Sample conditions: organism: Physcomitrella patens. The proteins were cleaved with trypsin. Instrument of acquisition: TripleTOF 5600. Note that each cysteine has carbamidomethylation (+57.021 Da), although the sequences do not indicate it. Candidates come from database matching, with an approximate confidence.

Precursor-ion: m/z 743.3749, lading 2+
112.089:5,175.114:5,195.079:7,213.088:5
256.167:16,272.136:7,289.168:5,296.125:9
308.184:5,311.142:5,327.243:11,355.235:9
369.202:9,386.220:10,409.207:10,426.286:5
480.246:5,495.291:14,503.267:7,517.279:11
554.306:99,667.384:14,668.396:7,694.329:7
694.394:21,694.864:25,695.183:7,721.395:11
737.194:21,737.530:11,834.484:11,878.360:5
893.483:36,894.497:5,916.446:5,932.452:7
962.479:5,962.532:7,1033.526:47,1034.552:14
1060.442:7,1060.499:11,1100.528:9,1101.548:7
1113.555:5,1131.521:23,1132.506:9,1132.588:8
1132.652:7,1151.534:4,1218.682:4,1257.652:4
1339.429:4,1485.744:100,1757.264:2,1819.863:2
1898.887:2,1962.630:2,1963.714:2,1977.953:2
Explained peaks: {"386.220": "y3+ +PNR", "554.306": "y5+ +PA", "667.384": "y6+ +L", "893.483": "y8+ +PE", "1060.499": "y9+ +S(ph)", "1131.521": "y10+ +A", "256.167": "b3+ +AAL", "355.235": "b4+ +V", "932.452": "b9+", "1100.528": "b11+ +PA", "272.136": "y2-NH3+", "1033.526": "y10-H3PO4+", "517.279": "y10-H3PO4++", "495.291": "b6-H3PO4+", "721.395": "b8-H3PO4+", "834.484": "b9-H3PO4+", "694.394": "p-H3PO4++", "1485.744": "p+"}
Leading candidate: AALVAS(ph)PELPAPNR (confidence 99%)
Error: -2.4 ppm | Matched intensity: 61% | Measured neutral mass: 1484.735 Da